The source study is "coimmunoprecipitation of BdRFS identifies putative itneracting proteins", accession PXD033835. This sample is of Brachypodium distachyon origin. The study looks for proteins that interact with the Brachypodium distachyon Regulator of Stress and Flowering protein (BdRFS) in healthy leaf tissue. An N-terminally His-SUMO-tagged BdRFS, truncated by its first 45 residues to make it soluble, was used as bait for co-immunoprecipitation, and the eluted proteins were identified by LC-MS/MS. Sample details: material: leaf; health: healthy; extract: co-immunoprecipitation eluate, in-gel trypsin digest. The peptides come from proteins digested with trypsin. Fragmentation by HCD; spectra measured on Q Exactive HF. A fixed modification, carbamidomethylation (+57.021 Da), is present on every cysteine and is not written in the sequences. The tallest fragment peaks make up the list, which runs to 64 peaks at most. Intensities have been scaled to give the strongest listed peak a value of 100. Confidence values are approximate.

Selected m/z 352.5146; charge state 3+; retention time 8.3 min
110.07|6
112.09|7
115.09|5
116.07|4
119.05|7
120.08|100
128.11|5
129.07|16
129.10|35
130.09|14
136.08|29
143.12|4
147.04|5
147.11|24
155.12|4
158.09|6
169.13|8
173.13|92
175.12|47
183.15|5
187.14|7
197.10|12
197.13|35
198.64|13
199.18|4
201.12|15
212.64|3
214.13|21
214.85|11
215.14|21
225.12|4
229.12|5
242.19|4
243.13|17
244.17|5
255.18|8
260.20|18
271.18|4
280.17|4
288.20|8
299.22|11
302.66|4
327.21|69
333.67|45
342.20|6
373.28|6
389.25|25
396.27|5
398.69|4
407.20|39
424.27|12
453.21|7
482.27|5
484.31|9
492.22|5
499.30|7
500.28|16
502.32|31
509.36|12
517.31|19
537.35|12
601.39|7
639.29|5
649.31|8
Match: EIFGRYDR 95%
Modifications: none; Elemental formula: C47H70N14O14; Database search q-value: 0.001; Source protein: 40S ribosomal protein S16 (LOC100835886, I1INP1); Residues: 113-120; Species: Brachypodium distachyon; Order not shown by the fragments: E1-I2, G4-R5, Y6-D7
Fragment annotation: 120.08 (imm F) | 175.12 (y1) | 333.67 (y5^2) | 407.20 (y6^2) | 136.08 (imm Y) | 215.14 (a2) | 243.13 (b2) | 649.31 (y5-NH3) | 453.21 (y3) | 112.09 (imm R-NH3) | 158.09 (y1-NH3) | 492.22 (int GRYD) | 398.69 (y6-NH3^2) | 225.12 (b2-H2O)